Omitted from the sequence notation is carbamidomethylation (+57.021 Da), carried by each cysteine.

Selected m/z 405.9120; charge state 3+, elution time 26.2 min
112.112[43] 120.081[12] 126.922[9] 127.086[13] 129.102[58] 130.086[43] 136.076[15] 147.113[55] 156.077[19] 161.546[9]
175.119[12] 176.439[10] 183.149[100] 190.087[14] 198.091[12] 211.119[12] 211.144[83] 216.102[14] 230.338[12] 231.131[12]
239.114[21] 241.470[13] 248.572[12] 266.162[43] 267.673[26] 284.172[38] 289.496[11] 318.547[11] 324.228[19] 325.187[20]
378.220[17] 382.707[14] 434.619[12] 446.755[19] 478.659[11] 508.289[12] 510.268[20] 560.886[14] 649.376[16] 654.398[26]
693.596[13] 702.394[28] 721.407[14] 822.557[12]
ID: (+26)-LALTHSALVHK
Confidence in the match: 90%
PTMs: an acetaldehyde adduct on the N-terminus; Calculated monoisotopic mass: 1214.7135 Da; Error: +0.5 ppm; Explained intensity: 62%; Bonds covered: 6 of 10; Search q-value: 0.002; Measured neutral mass: 1214.714 Da
Interpreted peaks: 147.113 = y1; 284.172 = y2; 654.398 = y6; 446.755 = y8^2; 211.144 = b2; 324.228 = b3; 649.376 = b6; 325.187 = b6^2; 129.102 = y1-H2O; 130.086 = y1-NH3; 266.162 = y2-H2O; 702.394 = b7-H2O; 112.112 = a1; 183.149 = a2; 211.119 = internal TH-CO; 239.114 = internal TH

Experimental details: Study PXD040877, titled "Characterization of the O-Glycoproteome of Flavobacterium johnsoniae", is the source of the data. Material from Flavobacterium johnsoniae UW101 was analysed. Sample conditions: strain: UW101; extract: SDS-PAGE gel bands, trypsin digest. Enzymatic digestion was performed using trypsin. The spectra were recorded on Orbitrap Fusion Lumos.